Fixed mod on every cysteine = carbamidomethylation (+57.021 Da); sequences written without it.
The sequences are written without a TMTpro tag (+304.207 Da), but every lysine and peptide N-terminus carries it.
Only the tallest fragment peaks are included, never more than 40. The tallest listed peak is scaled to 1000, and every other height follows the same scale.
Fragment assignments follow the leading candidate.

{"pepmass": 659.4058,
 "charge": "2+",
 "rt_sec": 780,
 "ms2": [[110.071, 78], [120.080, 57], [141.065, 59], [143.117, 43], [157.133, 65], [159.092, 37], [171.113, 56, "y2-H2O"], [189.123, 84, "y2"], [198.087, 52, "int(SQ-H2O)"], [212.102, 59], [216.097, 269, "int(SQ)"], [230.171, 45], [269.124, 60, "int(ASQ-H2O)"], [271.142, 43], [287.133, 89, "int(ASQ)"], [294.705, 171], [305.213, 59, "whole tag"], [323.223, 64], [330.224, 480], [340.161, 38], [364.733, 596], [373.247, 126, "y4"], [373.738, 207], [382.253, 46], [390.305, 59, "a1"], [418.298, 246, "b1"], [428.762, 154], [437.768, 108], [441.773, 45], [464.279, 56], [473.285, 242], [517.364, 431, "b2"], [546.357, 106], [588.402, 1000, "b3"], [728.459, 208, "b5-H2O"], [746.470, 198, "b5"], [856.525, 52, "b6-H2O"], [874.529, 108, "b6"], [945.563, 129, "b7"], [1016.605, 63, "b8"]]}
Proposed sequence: LVAASQAALGL (firm)
Formula: C53[13C]7H105N13[15N]2O17
Calculated mass: 1316.7988 Da
Precursor error: -1.4 ppm
Bond coverage: 8 of 10
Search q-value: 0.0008
Organism: Homo sapiens

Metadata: The origin of the sample is Homo sapiens. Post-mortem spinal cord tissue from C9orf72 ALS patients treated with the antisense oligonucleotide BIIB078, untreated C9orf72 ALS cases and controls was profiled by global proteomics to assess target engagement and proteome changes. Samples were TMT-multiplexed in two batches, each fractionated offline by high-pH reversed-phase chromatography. Digestion enzyme: trypsin. The instrument in this experiment was Orbitrap Astral; ions were fragmented by HCD.